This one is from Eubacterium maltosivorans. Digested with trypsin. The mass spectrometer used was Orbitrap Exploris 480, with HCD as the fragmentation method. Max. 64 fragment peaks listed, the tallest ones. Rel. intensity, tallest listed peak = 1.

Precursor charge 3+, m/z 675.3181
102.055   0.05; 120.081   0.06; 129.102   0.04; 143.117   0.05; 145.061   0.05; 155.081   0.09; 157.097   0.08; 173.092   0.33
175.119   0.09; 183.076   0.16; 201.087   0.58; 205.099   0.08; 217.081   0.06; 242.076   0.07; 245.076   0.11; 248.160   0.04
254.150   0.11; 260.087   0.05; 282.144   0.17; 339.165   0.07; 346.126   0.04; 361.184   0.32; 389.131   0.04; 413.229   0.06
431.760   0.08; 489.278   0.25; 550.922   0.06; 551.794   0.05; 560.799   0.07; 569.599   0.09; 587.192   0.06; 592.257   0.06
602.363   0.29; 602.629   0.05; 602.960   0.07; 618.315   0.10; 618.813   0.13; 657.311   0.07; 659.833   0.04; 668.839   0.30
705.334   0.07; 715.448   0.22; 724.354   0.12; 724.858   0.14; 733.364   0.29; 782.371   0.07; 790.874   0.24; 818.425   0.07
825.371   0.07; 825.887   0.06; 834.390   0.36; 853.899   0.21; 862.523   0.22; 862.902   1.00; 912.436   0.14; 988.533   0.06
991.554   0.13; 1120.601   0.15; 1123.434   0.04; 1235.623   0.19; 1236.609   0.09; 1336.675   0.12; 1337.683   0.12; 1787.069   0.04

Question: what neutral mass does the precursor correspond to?
Neutral mass = 3 × (m/z − 1.00728) = 2022.932 Da.

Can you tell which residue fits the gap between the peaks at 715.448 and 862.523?
Gap 147.075: phenylalanine (F), residue mass 147.068.

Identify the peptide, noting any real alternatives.
#1 EAVGSDETDEEFLLKGER	0.99

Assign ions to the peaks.
102.06 = a1, 120.08 = immonium F, 129.10 = VG-CO internal, 145.06 = GS internal, 157.10 = VG internal, 173.09 = a2, 175.12 = y1, 183.08 = b2-H2O, 201.09 = b2, 217.08 = TD internal, 242.08 = GSD-H2O internal, 245.08 = DE internal, 260.09 = GSD internal, 282.14 = b3-H2O, 339.17 = b4-H2O, 346.13 = DET internal, 361.18 = y3, 389.13 = GSDE internal, 431.76 = y7++, 489.28 = y4, 551.79 = y9-H2O++, 560.80 = y9++, 602.36 = y5, 618.32 = y10++, 618.81 = y10++ isotope, 659.83 = y11-H2O++, 668.84 = y11++, 715.45 = y6, 724.35 = y12-H2O++, 724.86 = y12-H2O++ isotope, 733.36 = y12++, 782.37 = y13-NH3++, 790.87 = y13++, 825.89 = y14-NH3++, 834.39 = y14++, 853.90 = y15-H2O++, 862.52 = y7, 862.90 = y15++, 912.44 = y16++, 991.55 = y8, 1120.60 = y9, 1235.62 = y10, 1336.68 = y11, 1337.68 = y11 isotope

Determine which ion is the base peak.
m/z 862.902: y15++, the last 15 residues (GSDETDEEFLLKGER), charge 2+.

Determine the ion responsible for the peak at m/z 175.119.
Ion y1 is the peak at m/z 175.119: the last residue (R), charge 1+.

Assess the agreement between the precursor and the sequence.
The theoretical value, m/z 675.3200, yields a relative error of -2.8 ppm.